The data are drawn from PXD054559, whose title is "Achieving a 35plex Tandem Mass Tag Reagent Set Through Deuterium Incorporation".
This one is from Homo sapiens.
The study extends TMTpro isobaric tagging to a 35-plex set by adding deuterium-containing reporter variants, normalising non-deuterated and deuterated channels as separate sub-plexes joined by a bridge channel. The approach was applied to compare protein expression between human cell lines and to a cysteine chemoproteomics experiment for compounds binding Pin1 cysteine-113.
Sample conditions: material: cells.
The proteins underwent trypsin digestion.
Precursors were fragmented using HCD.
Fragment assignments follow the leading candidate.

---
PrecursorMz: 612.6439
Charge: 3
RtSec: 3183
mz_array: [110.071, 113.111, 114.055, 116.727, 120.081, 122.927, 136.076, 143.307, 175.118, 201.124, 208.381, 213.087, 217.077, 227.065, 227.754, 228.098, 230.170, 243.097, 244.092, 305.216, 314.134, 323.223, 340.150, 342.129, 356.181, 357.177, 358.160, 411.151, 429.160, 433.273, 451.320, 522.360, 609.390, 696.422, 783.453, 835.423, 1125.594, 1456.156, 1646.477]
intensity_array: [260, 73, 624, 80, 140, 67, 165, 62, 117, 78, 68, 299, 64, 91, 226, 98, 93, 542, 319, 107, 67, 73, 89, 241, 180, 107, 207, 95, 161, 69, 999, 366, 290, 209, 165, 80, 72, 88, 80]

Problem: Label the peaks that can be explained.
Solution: 451.320 (y1); 522.360 (y2); 609.390 (y3); 696.422 (y4); 783.453 (y5); 114.055 (b1); 243.097 (b2); 356.181 (b3); 213.087 (internal PD); 244.092 (internal DQ); 340.150 (internal ELD-H2O); 342.129 (internal PDE); 357.177 (internal LDQ); 358.160 (internal ELD); 429.160 (internal PDES); 305.216 (cleaved tag)

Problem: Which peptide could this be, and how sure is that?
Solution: [+42.0106]-AELDQLPDESSSAK[+304.2071] [very strong, 99%]

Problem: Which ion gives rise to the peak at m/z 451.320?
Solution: The identity of the m/z 451.320 peak is y1: the last residue (K), charge 1+.

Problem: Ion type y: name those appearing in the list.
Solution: y1, y2, y3, y4 and y5.